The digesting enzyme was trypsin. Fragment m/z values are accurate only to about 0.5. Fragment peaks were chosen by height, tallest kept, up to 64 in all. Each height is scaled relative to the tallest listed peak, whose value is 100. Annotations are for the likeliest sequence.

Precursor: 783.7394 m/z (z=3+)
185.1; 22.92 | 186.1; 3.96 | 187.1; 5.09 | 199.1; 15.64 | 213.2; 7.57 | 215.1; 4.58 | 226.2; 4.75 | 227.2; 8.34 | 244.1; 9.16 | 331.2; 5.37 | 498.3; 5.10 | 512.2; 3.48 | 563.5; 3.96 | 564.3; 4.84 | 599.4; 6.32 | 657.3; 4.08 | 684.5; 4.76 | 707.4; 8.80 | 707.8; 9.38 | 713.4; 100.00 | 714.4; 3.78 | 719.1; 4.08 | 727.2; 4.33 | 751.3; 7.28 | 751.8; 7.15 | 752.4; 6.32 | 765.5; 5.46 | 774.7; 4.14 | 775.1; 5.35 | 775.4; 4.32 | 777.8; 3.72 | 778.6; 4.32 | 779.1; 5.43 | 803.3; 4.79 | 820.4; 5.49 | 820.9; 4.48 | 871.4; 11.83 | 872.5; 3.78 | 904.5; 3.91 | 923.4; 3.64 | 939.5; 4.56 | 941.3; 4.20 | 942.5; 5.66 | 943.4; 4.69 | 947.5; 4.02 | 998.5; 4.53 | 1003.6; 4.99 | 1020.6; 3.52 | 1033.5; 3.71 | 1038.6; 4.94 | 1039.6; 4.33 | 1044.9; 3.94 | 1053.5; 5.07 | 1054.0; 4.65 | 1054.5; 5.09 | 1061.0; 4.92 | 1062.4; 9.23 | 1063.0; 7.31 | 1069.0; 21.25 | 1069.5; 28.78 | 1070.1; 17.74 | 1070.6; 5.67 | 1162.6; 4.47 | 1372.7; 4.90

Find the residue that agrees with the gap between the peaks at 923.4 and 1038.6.
A difference of 115.2 is observed; it matches aspartate (D), residue mass 115.0.

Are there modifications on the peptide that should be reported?
No, none.

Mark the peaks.
713.4 y20³⁺ or b14²⁺ | 1069.5 y20²⁺ | 185.1 a2 | 199.1 b4²⁺ | 244.1 y2 | 707.4 y20-H2O³⁺ or y20-NH3³⁺ | 227.2 y2-NH3 | 213.2 b2 | 820.4 y15²⁺ | 331.2 y3 | 1053.5 b20²⁺ | 1038.6 y9 | 564.3 b6-H2O | 226.2 y2-H2O | 778.6 b15²⁺ | 657.3 y6 | 923.4 y8

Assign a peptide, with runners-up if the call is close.
* VIPSANKSSEQGLDEHINVSPK (0.99)

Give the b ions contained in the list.
b2, b4, b15 and b20.

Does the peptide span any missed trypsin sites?
1 altogether: after K7.

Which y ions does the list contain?
y2, y3, y6, y8, y9, y15 and y20.